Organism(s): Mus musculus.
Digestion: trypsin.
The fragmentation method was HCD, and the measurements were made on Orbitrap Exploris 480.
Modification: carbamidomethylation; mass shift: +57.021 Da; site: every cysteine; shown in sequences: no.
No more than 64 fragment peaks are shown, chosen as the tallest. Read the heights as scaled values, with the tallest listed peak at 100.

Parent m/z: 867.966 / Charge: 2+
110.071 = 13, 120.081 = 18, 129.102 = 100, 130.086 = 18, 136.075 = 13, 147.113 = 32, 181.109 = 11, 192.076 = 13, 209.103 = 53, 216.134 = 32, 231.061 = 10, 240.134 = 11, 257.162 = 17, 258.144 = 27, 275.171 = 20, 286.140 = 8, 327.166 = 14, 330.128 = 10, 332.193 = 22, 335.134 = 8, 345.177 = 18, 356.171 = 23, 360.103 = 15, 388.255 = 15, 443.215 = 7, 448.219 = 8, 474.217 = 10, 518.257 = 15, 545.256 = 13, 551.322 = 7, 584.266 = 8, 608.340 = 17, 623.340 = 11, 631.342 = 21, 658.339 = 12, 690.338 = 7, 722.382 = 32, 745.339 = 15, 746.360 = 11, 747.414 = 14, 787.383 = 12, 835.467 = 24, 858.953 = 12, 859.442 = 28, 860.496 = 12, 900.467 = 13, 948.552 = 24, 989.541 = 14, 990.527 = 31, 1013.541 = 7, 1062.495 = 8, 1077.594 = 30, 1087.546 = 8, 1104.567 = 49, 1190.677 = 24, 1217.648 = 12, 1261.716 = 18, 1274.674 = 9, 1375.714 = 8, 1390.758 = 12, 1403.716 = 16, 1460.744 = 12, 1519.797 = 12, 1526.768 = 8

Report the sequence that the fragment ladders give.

Since the precursor at m/z 867.966 has charge 2+, its neutral mass is 1733.917 Da.

y series from the C-terminal end, starting value H2O + H+ (19.018):
y1 147.113: +128.095 = K
y2 275.171: +128.058 = Q
y3 388.255: +113.084 = L/I
y4 551.322: +163.067 = Y
y5 608.340: +57.018 = G
y6 722.382: +114.042 = N
y7 835.467: +113.085 = L/I
y8 948.552: +113.085 = L/I
y9 1077.594: +129.042 = E
y10 1190.677: +113.083 = L/I
y11 1261.716: +71.039 = A
y12 1390.758: +129.042 = E
y13 1519.797: +129.039 = E
Between the last y ion and the whole peptide (MH+): 215.13 = maybe K + S; order not shown

The b ladder begins at 1.007 (a proton) and is read from the N-terminus:
b2 216.134: +215.127 = maybe K + S; order not shown
b3 345.177: +129.043 = E
b4 474.217: +129.040 = E
b5 545.256: +71.039 = A
b6 658.339: +113.083 = L/I
b7 787.383: +129.044 = E
b8 900.467: +113.084 = L/I
b9 1013.541: +113.074 = L/I

Result: [215.127]EEALELLNGYLQK, incomplete where a mass is shown. Any L could be I.

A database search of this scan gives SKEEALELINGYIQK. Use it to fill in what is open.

Gap 215.127 -> SK (215.127)
Calculated mass 1733.920 Da; observed 1733.917 Da.

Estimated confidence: 0.99
Fragment matches:
147.113  y1
275.171  y2
388.255  y3
551.322  y4
608.340  y5
722.382  y6
835.467  y7
948.552  y8
1077.594  y9
1190.677  y10
1261.716  y11
1390.758  y12
1519.797  y13
216.134  b2
345.177  b3
474.217  b4
545.256  b5
658.339  b6
787.383  b7
900.467  b8
1013.541  b9
129.102  y1-H2O
130.086  y1-NH3
257.162  y2-H2O
258.144  y2-NH3
327.166  b3-H2O
858.953  p-H2O++
330.128  int EEA
335.134  int NGY
443.215  int EEAL
448.219  int INGY
136.075  Imm-Y
Probably mixed in: AHFQNFPNGVTDFIK/2 at m/z 867.93, with b2 209.103, b3 356.171, y5 623.340, b6 745.339, y9 990.527, y13 1526.768